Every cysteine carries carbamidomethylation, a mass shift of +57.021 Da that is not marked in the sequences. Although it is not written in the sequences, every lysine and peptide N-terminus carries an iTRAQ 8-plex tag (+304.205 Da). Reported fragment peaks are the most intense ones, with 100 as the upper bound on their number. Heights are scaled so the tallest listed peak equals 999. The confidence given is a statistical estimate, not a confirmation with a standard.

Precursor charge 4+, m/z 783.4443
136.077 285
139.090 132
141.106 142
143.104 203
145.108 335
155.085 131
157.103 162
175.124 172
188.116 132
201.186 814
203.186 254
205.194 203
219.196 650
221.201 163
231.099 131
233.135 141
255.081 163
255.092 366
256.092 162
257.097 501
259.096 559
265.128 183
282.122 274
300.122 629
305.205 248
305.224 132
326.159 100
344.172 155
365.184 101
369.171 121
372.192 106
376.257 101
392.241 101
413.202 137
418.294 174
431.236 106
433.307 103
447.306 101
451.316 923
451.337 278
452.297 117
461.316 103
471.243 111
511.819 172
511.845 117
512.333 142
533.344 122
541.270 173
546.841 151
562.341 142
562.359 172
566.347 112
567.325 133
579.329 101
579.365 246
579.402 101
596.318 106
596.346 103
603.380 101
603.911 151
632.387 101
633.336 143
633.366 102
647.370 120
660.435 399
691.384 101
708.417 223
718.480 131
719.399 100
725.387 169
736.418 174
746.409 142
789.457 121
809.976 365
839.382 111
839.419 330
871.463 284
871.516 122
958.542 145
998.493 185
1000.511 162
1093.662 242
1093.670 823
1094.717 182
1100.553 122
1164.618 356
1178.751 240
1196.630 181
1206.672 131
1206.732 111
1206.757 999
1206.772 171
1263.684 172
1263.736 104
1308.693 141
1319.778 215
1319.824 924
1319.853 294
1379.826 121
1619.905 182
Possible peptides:
1) KGVEALIPSDLQGLTEYEQK	0.99
Calculated mass: 3129.7690 Da; Share of listed intensity explained: 22%; Organism: Arachis hypogaea; Neutral mass: 3129.748 Da; Stretches of unproven order: K1-V3, P8-D10, L11-T15, E16-Y17
Ion assignments:
136.08,immonium Y
413.20,int(IPSD)
433.31,y(1)-18
447.31,b(3)(2+)
451.32,y(1)
511.82,b(4)(2+)
562.36,y(2)-17
579.37,y(2)
660.44,b(7)(2+)
691.38,y(3)-17
708.42,y(3)
809.98,b(10)(2+)
1000.51,y(5)
1093.67,b(5)
1196.63,y(7)-18
1206.77,b(6)
1319.85,b(7)

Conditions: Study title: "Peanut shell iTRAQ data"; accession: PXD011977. The sample under study is from Arachis hypogaea. Sample details: run type: fraction series; material: shell; extract: high-pH reversed-phase peptide fraction; itraq channels: mixed treatment conditions. The proteins were cleaved with trypsin. Data were collected on TripleTOF 5600.